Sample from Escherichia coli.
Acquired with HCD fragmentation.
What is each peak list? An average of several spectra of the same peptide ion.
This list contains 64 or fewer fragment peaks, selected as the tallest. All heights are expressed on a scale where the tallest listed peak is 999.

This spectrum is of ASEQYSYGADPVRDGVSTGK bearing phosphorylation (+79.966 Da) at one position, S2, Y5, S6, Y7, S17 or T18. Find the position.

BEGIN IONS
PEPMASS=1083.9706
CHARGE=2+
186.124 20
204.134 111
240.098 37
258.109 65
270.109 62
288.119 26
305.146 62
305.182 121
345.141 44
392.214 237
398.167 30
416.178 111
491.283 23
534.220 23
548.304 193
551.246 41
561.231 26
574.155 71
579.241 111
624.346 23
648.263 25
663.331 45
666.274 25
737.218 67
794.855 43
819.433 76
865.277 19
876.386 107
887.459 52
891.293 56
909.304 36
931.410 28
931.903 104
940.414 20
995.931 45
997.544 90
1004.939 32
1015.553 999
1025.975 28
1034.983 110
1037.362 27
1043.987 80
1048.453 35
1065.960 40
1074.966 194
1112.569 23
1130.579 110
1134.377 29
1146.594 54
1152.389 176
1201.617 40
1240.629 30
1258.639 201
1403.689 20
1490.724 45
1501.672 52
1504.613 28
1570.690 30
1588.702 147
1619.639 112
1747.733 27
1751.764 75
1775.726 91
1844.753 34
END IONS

The modification must be on Y7, not on S6, to fit b6 at 666.274 and y14 at 1501.672. The evidence from b5 at 579.241, y14 at 1501.672 and y15 at 1588.702 fits Y7 and not Y5. The modification must be on Y7, not on S2, to fit b4 at 416.178, b5 at 579.241 and y15 at 1588.702. Site = Y7; peptide = ASEQYSY(+79.97)GADPVRDGVSTGK.

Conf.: 0.99
Fragment annotation: 1015.553 y10; 392.214 y4; 1258.639 y13; 1074.966 p-H2O^2; 548.304 y6; 1152.389 b10; 1588.702 y15; 305.182 y3; 1619.639 b14; 416.178 b4; 579.241 b5; 204.134 y2; 1130.579 y11; 1034.983 p-H3PO4^2; 876.386 y16^2; 1775.726 b16; 997.544 y10-H2O; 819.433 y8; 1751.764 y16; 258.109 internal EQ; 270.109 b3-H2O; 891.293 b7-H2O; 1501.672 y14; 995.931 y18-H2O^2; 663.331 y7; 345.141 internal SEQ; 794.855 y15^2; 551.246 a5; 1201.617 y12; 240.098 internal EQ-H2O; 909.304 b7; 1048.453 y19^2; 1844.753 b17-H2O; 1004.939 y18^2; 1240.629 y13-H2O; 1570.690 y15-H2O; 398.167 b4-H2O; 1134.377 b10-H2O; 1504.613 b13; 931.410 y17-H2O^2; 1037.362 b9; 1747.733 a16; 561.231 b5-H2O; 288.119 b3; 666.274 b6; 648.263 b6-H2O; 1112.569 y11-H2O; 491.283 y5; 624.346 internal PVRDGV; 940.414 y17^2; 186.124 y2-H2O